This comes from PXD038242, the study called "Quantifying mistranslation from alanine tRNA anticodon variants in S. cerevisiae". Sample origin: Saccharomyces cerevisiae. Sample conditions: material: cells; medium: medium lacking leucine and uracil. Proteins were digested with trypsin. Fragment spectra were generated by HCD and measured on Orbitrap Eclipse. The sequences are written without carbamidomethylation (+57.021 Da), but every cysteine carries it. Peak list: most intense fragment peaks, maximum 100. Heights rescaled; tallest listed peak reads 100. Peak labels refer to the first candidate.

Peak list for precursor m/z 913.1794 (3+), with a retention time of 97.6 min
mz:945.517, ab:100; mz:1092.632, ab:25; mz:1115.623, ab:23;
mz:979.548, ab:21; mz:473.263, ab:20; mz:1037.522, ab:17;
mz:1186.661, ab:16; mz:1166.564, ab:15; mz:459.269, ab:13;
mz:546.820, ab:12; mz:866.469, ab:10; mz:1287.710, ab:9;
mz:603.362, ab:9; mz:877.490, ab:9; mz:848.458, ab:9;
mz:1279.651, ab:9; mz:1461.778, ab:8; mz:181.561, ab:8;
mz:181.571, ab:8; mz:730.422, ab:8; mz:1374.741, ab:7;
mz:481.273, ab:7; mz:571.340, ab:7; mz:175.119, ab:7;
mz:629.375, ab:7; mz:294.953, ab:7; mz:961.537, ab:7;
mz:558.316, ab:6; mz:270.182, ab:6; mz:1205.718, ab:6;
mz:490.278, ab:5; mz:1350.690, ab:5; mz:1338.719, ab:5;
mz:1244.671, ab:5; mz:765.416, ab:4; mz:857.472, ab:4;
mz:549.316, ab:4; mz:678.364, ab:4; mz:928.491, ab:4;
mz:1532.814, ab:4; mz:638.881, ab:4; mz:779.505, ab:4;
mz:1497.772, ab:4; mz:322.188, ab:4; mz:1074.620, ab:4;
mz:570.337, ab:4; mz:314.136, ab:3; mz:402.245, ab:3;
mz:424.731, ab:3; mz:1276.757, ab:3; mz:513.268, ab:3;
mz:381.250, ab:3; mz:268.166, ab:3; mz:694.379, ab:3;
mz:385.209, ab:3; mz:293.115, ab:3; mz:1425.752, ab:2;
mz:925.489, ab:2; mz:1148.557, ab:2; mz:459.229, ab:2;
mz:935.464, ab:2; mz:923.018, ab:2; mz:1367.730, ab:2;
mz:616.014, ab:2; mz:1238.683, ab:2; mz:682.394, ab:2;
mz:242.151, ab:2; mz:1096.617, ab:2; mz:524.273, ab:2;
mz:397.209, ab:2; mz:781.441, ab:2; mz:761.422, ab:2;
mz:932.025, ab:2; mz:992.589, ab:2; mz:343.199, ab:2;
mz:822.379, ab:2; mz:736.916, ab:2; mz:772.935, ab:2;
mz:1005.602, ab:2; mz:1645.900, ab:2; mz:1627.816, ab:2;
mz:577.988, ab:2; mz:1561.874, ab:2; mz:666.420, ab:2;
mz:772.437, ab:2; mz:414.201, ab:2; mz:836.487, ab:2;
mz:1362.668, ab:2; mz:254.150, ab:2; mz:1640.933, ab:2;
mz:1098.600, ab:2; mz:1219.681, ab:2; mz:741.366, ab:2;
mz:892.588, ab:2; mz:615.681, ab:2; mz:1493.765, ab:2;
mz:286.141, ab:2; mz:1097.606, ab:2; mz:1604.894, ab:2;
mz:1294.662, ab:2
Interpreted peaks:
ion	m/z
y1 +R	175.119
y2 +F	322.188
y4 +NL	549.316
y5 +E	678.364
y6 +K(ac)	848.458
y7 +P	945.517
y7(2+)	473.263
y8 +K(ac)	1115.623
y8(2+)	558.316
y9 +A	1186.661
y10 +T	1287.710
y11 +S	1374.741
y12 +S	1461.778
y13 +A	1532.814
y14 +L	1645.900
b3 +SPE	314.136
b5 +PI	524.273
b6 +K(ac)	694.379
b7 +A	765.416
b8 +T	866.469
b9 +L	979.548
b9(2+)	490.278
b10 +I	1092.632
b10(2+)	546.820
b11 +L	1205.718
b11(2+)	603.362
b12 +A	1276.757
b12(2+)	638.881
b13(2+) +S	682.394
y7-NH3	928.491
y8-H2O	1097.606
y8-NH3	1098.600
b9-H2O	961.537
b9-H2O(2+)	481.273
b10-H2O	1074.620
b16-H2O	1604.894
a3	286.141
int K(ac)A	242.151
int K(ac)P	268.166
int K(ac)AT	343.199
int PIK(ac)	381.250
int PK(ac)E	397.209
int K(ac)EN	414.201
int PIK(ac)ATL	666.420
Ranked matches:
1. SPEPIK(ac)ATLILASSTAK(ac)PK(ac)ENLFR | 0.90
Error: +3.7 ppm | Intensity explained: 63% | Bonds covered: 19 of 23 | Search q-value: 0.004 | Protein's organism: Saccharomyces cerevisiae | Residues the ladder does not order: S1-E3, P4-I5, N21-L22